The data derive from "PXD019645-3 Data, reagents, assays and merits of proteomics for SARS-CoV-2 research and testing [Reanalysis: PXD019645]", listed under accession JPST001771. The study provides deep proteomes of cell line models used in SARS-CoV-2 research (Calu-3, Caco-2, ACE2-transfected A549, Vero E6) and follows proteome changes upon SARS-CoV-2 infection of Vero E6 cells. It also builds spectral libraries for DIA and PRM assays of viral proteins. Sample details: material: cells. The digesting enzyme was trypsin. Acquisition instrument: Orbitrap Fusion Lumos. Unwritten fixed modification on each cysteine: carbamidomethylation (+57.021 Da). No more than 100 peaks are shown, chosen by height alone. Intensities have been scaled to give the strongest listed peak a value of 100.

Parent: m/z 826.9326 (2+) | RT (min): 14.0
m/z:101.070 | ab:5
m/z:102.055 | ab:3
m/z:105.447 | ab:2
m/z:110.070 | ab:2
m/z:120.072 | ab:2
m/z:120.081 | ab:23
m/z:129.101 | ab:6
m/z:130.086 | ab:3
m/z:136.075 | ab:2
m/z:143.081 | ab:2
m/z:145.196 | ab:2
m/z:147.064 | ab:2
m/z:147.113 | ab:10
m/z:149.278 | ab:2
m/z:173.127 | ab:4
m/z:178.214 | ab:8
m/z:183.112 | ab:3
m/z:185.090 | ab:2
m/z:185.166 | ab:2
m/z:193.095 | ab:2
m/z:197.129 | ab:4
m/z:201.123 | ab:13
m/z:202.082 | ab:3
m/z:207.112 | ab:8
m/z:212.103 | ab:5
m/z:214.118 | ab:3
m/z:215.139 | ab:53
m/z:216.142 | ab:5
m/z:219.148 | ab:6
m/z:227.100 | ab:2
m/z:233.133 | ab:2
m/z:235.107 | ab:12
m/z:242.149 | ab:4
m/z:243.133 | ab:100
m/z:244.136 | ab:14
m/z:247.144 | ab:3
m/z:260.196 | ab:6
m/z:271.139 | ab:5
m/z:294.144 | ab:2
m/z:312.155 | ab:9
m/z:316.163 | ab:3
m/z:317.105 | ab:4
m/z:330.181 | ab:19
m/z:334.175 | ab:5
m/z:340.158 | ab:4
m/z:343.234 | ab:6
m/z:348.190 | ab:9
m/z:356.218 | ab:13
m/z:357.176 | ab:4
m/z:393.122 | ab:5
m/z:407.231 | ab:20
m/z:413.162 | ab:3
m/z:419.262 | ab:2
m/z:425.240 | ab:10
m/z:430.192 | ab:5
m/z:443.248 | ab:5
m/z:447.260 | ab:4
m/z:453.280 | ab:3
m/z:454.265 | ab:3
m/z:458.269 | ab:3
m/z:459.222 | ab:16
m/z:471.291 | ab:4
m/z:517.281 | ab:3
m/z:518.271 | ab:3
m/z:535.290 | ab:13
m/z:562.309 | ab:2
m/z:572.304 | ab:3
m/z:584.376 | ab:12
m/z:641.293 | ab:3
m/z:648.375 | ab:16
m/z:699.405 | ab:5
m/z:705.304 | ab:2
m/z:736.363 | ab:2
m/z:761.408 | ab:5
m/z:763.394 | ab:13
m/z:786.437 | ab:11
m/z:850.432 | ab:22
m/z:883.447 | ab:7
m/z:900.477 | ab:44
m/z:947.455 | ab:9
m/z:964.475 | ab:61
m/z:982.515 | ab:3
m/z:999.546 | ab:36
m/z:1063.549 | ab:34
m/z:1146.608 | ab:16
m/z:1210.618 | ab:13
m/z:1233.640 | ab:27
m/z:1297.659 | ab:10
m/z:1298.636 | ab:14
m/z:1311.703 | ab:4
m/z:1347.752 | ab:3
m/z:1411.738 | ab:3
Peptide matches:
- LELSFVNSDLQM(ox)LK: 99%
Modifications: oxidation on M12
Calculated monoisotopic mass: 1651.8491 Da
Matched intensity: 83%
Bonds covered: 12 of 13
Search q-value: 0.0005
Observed mass: 1651.851 Da
Stretches of unproven order: L1-E2
Fragment annotation:
mz,ion
101.070,immonium Q
102.055,immonium E
120.081,immonium F
129.101,y1-H2O
130.086,y1-NH3
147.113,y1
173.127,int(LS-CO)
183.112,int(LS-H2O)
201.123,int(LS)
202.082,int(NS)
207.112,int(SF-CO)
214.118,int(VN)
215.139,a2
216.142,a2 M+1
219.148,int(FV-CO)
235.107,int(SF)
242.149,int(LQ)
243.133,b2
244.136,b2 M+1
247.144,int(FV)
260.196,y2
316.163,int(SFV-H2O)
330.181,int(LSF-H2O)
334.175,int(SFV)
343.234,y3-CH4SO
348.190,int(LSF)
356.218,b3
357.176,int(DLQ)
407.231,y3
425.240,b4-H2O
430.192,int(NSDL)
443.248,b4
447.260,int(LSFV)
471.291,y4-CH4SO
517.281,y4-H2O
518.271,y4-NH3
535.290,y4
572.304,b5-H2O
584.376,y5-CH4SO
648.375,y5
699.405,y6-CH4SO
763.394,y6
786.437,y7-CH4SO
850.432,y7
900.477,y8-CH4SO
947.455,y8-NH3
964.475,y8
999.546,y9-CH4SO
1063.549,y9
1146.608,y10-CH4SO
1210.618,y10
1233.640,y11-CH4SO
1297.659,y11